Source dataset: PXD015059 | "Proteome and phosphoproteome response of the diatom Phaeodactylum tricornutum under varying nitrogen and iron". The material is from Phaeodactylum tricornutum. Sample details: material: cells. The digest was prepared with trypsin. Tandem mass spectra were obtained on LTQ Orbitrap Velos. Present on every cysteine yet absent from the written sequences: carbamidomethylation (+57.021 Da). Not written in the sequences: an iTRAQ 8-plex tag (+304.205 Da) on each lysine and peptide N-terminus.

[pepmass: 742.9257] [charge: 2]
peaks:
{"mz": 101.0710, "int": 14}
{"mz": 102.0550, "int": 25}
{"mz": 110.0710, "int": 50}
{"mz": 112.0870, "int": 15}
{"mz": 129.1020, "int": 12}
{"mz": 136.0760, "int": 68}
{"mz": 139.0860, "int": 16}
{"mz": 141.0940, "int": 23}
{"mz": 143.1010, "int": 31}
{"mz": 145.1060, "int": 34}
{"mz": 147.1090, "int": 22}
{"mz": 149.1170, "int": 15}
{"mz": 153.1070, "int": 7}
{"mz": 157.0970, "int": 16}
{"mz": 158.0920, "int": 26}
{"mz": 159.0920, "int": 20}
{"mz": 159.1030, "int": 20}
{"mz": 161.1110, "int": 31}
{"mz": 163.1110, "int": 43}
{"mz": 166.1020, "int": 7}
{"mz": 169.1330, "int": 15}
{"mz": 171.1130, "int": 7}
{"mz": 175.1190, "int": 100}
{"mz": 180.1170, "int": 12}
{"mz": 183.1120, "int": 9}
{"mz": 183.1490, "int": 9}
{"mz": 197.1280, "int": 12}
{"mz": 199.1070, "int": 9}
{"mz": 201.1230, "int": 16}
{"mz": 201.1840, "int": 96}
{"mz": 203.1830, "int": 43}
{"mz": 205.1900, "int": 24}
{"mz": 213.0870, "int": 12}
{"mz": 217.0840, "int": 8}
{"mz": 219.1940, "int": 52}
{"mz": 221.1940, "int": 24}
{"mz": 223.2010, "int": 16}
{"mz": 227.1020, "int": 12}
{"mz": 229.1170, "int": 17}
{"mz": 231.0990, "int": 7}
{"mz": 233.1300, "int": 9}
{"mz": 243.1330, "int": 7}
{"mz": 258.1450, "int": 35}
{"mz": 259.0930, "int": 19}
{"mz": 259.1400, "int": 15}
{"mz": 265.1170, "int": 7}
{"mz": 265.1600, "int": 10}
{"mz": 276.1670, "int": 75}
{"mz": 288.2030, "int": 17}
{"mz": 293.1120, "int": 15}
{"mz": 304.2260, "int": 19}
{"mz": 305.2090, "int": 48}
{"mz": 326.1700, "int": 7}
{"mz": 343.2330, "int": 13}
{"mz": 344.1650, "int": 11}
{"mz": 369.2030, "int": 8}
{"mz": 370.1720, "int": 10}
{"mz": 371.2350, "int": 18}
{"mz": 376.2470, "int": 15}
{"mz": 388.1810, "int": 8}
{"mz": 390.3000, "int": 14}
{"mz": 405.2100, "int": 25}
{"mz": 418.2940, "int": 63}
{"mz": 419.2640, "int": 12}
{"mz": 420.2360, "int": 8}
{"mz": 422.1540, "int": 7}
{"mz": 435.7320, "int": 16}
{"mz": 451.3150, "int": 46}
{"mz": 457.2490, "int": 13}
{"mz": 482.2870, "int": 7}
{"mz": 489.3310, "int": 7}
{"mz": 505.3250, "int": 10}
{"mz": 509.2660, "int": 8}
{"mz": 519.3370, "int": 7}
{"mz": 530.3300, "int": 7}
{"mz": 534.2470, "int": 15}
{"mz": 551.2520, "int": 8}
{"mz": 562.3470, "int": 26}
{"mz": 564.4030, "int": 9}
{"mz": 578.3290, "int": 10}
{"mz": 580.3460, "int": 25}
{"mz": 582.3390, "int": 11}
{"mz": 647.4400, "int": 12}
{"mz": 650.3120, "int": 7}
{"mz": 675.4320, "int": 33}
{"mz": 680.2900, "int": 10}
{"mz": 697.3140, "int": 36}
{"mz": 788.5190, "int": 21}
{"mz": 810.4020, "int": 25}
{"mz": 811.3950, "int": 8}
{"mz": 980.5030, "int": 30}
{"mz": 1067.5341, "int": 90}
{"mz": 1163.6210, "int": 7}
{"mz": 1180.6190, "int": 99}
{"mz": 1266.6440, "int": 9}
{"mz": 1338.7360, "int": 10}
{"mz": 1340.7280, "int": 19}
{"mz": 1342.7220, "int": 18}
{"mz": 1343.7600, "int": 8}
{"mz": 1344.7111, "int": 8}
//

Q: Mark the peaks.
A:
mz,ion
175.1190,y1+
276.1670,y2+
405.2100,y3+
534.2470,y4+
697.3140,y5+
810.4020,y6+
980.5030,y8+
1067.5341,y9+
418.2940,b1+
505.3250,b2+
562.3470,b3+
675.4320,b4+
788.5190,b5+
158.0920,y1-NH3+
259.1400,y2-NH3+
388.1810,y3-NH3+
680.2900,y5-NH3+
390.3000,a1+
647.4400,a4+
258.1450,internal-SGL
422.1540,internal-YEE
102.0550,E immonium
112.0870,R-NH3 immonium
136.0760,Y immonium

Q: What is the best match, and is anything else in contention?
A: ISGLIYEETR
Match probability: 90%

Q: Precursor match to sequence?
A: Calculated m/z 742.9167 implies an error of +12.1 ppm.

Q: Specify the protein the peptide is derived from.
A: Histone H4 (PTTT1_LOCUS54000, A0A8J9T7T8), residues 3 to 12.